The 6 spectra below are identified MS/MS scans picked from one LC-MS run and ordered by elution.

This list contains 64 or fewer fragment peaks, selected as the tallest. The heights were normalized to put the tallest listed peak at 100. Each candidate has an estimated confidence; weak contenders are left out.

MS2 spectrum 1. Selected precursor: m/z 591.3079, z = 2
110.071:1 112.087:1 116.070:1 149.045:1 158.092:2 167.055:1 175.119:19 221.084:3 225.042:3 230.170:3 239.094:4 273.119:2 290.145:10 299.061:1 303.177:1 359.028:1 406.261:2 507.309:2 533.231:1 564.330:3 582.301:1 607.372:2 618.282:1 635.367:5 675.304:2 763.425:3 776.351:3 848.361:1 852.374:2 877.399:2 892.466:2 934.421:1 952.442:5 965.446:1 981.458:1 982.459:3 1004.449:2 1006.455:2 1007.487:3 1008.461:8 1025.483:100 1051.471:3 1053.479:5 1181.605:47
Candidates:
#1 [+304.2071]-TTGAQEDR (prob. 0.99)
Modifications: a TMTpro tag on the N-terminus
Error: +0.3 ppm
Protein match: Cytoplasmic dynein 1 light intermediate chain 1 (Dync1li1, Q8R1Q8)
Location: 212-219
Annotated peaks: imm R-NH3 (112.09), y1-NH3 (158.09), y1 (175.12), y2-NH3 (273.12), y2 (290.15), b1 (406.26), b2 (507.31), b3 (564.33), prec-H2O++ (582.30), a4 (607.37), y5 (618.28), b4 (635.37), y6 (675.30), b5 (763.43), y7 (776.35), b6 (892.47), b7 (1007.49), prec (1181.61)

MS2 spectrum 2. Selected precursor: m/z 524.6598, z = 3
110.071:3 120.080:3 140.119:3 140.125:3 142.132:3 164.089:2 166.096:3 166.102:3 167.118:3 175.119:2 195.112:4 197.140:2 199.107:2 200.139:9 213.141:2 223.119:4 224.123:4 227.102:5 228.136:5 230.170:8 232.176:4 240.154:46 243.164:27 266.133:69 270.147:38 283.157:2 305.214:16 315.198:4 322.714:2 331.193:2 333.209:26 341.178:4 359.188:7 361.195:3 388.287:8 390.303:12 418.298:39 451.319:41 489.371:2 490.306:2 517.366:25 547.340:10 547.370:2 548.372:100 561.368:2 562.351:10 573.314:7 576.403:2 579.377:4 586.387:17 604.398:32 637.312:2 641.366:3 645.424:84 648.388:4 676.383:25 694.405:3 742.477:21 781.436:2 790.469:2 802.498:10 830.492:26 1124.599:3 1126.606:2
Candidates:
#1 [+304.2071]-LVSPEPPPK[+304.2071] (prob. 0.99)
Modifications: a TMTpro tag on the N-terminus and a TMTpro tag on K9
Error: -0.3 ppm
Protein match: Band 4.1-like protein 1 (Epb41l1, Q9Z2H5)
Location: 376-384
Annotated peaks: internal-PP-CO (167.12), internal-PP (195.11), internal-PE-CO (199.11), internal-PE (227.10), tag ion (305.21), a1 (390.30), b1 (418.30), y1 (451.32), a2 (489.37), b2 (517.37), y2 (548.37), a3 (576.40), b3-H2O (586.39), b3 (604.40), y3 (645.42), y4 (742.48), a5 (802.50), b5 (830.49)

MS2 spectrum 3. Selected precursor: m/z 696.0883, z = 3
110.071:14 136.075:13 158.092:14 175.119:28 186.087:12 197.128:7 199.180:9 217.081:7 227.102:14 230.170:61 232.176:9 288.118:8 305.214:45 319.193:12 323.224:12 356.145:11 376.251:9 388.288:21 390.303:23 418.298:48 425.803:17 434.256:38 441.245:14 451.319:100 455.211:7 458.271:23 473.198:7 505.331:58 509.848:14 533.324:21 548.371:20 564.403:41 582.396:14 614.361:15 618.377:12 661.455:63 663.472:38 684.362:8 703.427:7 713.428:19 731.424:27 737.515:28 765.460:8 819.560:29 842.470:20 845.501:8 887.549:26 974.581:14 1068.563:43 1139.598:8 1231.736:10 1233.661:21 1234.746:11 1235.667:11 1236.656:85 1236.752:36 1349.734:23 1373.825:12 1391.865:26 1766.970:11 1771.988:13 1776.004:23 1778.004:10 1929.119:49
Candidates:
#1 [+304.2071]-K[+304.2071]LPAPEEVGVPVSR (prob. 0.99)
Modifications: a TMTpro tag on the N-terminus and a TMTpro tag on K1
Error: -0.6 ppm
Protein match: Ubiquitin carboxyl-terminal hydrolase 36 (Usp36, B1AQJ2)
Location: 477-490
Annotated peaks: y1-NH3 (158.09), y1 (175.12), tag ion (305.21), internal-PEE (356.15), b2++ (425.80), y4-NH3 (441.25), internal-PEEV (455.21), y4 (458.27), b4++ (509.85), y6 (614.36), y7 (713.43), b1 (737.52), b9++ (765.46), y8 (842.47), y10 (1068.56), y11 (1139.60), y12 (1236.66), y13 (1349.73), b7 (1373.83)

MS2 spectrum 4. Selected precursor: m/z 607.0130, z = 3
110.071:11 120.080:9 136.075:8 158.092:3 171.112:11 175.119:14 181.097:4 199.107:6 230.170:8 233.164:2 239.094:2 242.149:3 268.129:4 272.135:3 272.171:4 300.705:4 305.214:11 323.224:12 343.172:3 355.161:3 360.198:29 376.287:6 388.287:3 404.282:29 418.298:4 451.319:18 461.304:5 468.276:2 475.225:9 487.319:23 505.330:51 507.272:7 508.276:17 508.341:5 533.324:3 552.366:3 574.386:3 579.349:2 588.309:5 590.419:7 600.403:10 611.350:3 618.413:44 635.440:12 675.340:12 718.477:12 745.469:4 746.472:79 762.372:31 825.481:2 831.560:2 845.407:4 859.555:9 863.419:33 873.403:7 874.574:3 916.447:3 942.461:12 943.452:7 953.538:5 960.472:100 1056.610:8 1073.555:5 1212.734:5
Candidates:
#1 [+304.2071]-VTLQIPTSSLDANR (prob. 0.99)
Modifications: a TMTpro tag on the N-terminus
Error: +0.0 ppm
Protein match: Kinesin family member 13B (Kif13b, A0A286YCV9)
Location: 715-728
Annotated peaks: y1-NH3 (158.09), internal-PT-CO (171.11), y1 (175.12), internal-PT-H2O (181.10), internal-PT (199.11), internal-LQ (242.15), y2-NH3 (272.14), tag ion (305.21), y3-NH3 (343.17), y3 (360.20), a1 (376.29), b1 (404.28), y4 (475.23), b2-H2O (487.32), b2 (505.33), y5 (588.31), a3 (590.42), b3-H2O (600.40), b3 (618.41), y6 (675.34), a4 (718.48), b4 (746.47), y7 (762.37), a5 (831.56), y8-H2O (845.41), b5 (859.56), y8 (863.42), y9-H2O (942.46), y9-NH3 (943.45), y9 (960.47), y10 (1073.56)

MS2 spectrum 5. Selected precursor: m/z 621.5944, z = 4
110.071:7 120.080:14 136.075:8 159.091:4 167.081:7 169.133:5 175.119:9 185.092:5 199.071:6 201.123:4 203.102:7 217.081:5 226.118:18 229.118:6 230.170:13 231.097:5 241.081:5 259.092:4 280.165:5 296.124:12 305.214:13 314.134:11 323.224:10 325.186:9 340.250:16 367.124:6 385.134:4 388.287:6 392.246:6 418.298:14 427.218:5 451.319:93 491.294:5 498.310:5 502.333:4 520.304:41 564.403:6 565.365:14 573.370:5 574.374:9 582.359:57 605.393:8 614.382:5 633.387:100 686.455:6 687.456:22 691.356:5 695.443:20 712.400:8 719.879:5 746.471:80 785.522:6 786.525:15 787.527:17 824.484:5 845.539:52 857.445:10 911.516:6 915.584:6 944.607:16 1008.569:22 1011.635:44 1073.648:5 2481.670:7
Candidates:
#1 [+304.2071]-SQLIVVEEGSEPSELMK[+304.2071] (prob. 0.99)
Modifications: a TMTpro tag on the N-terminus and a TMTpro tag on K17
Error: -0.0 ppm
Protein match: Scinderin (Scin, Q60604)
Location: 206-222
Annotated peaks: internal-PS-H2O (167.08), internal-PS (185.09), internal-SE-H2O (199.07), internal-VE-CO (201.12), internal-SE (217.08), internal-VE (229.12), internal-EE-CO (231.10), internal-EE-H2O (241.08), internal-EE (259.09), internal-SEP-H2O (296.12), tag ion (305.21), internal-SEP (314.13), b1 (392.25), internal-PSEL (427.22), y1 (451.32), b2 (520.30), y2 (582.36), a3 (605.39), b3 (633.39), y3 (695.44), b4 (746.47), y4 (824.48), b5 (845.54), y5 (911.52), b6 (944.61), y6 (1008.57), b7 (1073.65)

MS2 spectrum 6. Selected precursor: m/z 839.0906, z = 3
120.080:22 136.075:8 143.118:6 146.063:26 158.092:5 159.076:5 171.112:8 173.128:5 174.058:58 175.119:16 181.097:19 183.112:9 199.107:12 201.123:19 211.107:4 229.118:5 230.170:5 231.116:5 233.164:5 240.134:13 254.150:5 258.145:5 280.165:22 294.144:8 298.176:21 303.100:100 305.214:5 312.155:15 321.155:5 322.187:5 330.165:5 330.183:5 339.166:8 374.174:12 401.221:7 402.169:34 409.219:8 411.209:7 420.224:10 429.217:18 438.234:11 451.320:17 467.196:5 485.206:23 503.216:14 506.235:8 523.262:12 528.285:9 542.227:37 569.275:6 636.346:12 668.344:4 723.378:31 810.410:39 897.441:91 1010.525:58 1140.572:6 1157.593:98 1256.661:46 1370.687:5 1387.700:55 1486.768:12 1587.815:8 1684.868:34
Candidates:
#1 [+42.0106]-MEVTGISAPTVMVFISSSLNSFR (prob. 0.99)
Modifications: acetylation on the N-terminus
Error: +0.1 ppm
Protein match: Tubulin-folding cofactor B (Tbcb, Q9D1E6)
Location: 1-23
Annotated peaks: imm F (120.08), internal-GI-CO (143.12), a1 (146.06), y1-NH3 (158.09), internal-TG (159.08), internal-GI (171.11), internal-VT-CO (173.13), b1 (174.06), y1 (175.12), internal-PT-H2O (181.10), internal-VT-H2O (183.11), internal-PT (199.11), internal-VT (201.12), internal-EV-H2O (211.11), internal-EV (229.12), internal-VM (231.12), internal-VTG-H2O (240.13), internal-VTG (258.15), internal-PTV-H2O (280.17), internal-PTV (298.18), b2 (303.10), internal-EVT-H2O (312.16), y2 (322.19), internal-EVT (330.17), internal-VMV (330.18), a3 (374.17), b3 (402.17), y3 (409.22), internal-PTVM (429.22), b4-H2O (485.21), b4 (503.22), y4-NH3 (506.24), y4 (523.26), internal-PTVMV (528.29), b5-H2O (542.23), y5 (636.35), y6 (723.38), y7 (810.41), y8 (897.44), y9 (1010.53), y10-NH3 (1140.57), y10 (1157.59), y11 (1256.66), y12-NH3 (1370.69), y12 (1387.70), y13 (1486.77), y14 (1587.82), y15 (1684.87)

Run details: Biological source: Mus musculus. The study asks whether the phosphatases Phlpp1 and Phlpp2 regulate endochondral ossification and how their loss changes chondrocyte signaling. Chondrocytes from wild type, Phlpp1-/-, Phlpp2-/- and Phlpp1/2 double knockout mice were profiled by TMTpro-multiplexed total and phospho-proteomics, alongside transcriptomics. Conditions of this sample: material: chondrocytes; extract: total protein (unenriched); fraction: 10. The protease here was trypsin. Spectrometer: Orbitrap Fusion Lumos.